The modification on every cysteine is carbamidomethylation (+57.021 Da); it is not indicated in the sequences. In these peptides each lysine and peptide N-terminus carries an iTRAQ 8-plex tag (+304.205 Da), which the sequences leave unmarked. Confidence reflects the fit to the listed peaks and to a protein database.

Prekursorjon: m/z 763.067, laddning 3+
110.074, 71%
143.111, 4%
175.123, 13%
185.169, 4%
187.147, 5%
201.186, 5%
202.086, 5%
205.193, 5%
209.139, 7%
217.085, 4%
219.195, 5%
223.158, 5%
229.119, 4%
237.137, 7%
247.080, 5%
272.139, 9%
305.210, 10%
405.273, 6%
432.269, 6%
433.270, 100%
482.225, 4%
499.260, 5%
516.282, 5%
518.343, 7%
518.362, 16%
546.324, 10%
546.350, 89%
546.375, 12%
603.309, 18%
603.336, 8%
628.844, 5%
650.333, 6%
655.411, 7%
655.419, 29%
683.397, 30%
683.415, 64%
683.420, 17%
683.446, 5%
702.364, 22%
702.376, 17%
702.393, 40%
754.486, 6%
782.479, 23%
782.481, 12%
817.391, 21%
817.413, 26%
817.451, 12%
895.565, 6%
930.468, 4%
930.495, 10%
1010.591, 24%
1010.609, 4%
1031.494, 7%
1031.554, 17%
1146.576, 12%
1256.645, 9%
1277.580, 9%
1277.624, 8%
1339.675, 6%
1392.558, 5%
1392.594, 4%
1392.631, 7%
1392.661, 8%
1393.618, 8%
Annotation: 433.270 b(1); 546.350 b(2); 110.074 immonium H; 683.415 b(3); 702.393 y(6); 655.419 a(3); 817.413 y(7); 1010.591 b(6); 1031.554 y(9); 518.362 a(2); 1146.576 y(10); 782.481 b(4); 930.495 y(8); 305.210 whole tag; 1256.645 b(8); 272.139 y(2)-NH3; 1277.624 y(11); 1392.631 y(12); 1339.675 b(9)-H2O; 895.565 b(5); 405.273 a(1); 754.486 a(4); 516.282 y(4); 628.844 b(8)++; 499.260 y(4)-NH3; 229.119 internal ID
Suggested sequence: QIHVIDMDTIDVSNLNR 0.99
Mods: only the fixed ones; Elemental formula: C90[13C]7H163N28[15N]O32S; Calculated monoisotopic mass: 2286.1945 Da; Intensity explained: 63%; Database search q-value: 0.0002; Stretches of unproven order: V12-S13, N14-R17

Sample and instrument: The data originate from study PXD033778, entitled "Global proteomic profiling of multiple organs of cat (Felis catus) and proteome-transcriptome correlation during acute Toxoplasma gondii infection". The sample was taken from Felis catus. The sample: time: 7 days post-infection. The protease used was trypsin. Note that the instrument was TripleTOF 5600.